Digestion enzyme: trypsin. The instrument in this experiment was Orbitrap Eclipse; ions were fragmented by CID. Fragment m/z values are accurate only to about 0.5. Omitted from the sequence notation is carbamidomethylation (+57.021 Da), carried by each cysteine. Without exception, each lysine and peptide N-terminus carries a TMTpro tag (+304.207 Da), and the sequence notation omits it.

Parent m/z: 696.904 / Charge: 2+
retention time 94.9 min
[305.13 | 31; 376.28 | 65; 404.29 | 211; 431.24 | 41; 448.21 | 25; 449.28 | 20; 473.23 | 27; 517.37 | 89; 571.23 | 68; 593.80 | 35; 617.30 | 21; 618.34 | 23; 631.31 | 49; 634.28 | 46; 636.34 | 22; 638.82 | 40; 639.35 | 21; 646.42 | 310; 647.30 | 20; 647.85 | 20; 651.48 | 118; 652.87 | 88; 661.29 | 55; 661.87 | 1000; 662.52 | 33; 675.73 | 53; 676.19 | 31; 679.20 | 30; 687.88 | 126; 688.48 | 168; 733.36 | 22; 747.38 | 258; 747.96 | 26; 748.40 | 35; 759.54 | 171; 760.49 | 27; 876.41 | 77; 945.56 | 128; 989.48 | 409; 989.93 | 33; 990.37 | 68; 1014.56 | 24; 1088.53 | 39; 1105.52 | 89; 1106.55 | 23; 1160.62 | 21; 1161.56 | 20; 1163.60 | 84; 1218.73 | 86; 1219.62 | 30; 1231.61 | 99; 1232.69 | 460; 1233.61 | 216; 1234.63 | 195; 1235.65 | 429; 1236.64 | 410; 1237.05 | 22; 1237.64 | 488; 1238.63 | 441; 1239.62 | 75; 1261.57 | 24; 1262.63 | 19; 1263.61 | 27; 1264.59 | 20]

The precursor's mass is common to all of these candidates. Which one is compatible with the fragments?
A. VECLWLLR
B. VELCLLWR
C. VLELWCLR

Answer: C, VLELWCLR.

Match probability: 0.99
Fragment matches: 376.28 a1; 404.29 b1; 431.24 y3-NH3; 448.21 y3; 517.37 b2; 617.30 y4-NH3; 618.34 a3; 634.28 y4; 646.42 b3; 647.30 b3 M+1; 687.88 p-H2O 2+; 747.38 y5; 759.54 b4; 760.49 b4 M+1; 876.41 y6; 945.56 b5; 989.48 y7; 1105.52 b6; 1106.55 b6 M+1; 1218.73 b7; 1219.62 b7 M+1